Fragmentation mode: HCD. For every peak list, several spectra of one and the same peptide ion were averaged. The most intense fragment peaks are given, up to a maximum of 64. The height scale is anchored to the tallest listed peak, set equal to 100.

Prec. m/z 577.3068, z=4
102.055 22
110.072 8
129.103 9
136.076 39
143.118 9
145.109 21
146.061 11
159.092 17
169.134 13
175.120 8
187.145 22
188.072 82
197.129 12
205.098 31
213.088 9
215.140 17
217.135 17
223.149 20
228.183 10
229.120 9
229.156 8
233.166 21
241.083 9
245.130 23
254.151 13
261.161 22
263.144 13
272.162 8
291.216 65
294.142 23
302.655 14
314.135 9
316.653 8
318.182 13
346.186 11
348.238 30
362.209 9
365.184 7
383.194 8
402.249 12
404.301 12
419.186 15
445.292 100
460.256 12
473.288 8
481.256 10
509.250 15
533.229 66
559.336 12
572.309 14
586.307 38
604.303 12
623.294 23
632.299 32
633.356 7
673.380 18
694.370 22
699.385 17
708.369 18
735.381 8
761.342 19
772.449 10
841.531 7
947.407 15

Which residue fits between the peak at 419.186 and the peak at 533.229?
The spacing of 114.043 matches asparagine (N), whose residue mass is 114.043.

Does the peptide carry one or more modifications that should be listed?
Yes. To report: an iTRAQ 4-plex tag on the N-terminus, carbamidomethylation on C3 and an iTRAQ 4-plex tag on K19.

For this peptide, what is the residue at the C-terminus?
The residue is lysine (K).

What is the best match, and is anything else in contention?
[iTRAQ4plex]-GGC[Carbamidomethyl]NVEEGLTIFLVNNPGK[iTRAQ4plex]
Match probability: 0.99

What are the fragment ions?
E immonium (102.055), intact tag (145.109), y3^2 (223.149), int(GLT-H2O) (254.151), int(GLT) (272.162), y1 (291.216), y2 (348.238), int(TIF) (362.209), b3 (419.186), y3 (445.292), b4 (533.229), y4 (559.336), a5 (604.303), b5 (632.299), y5 (673.380), b6 (761.342), y6 (772.449), b8 (947.407)

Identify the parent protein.
Leucine aminopeptidase (LAP, Q8IL11), residues 119 to 137.

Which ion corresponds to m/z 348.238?
m/z 348.238 is labelled y2, which refers to the last 2 residues (GK), charge 1+.

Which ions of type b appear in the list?
b3, b4, b5, b6 and b8.

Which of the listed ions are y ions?
y1, y2, y3, y4, y5 and y6.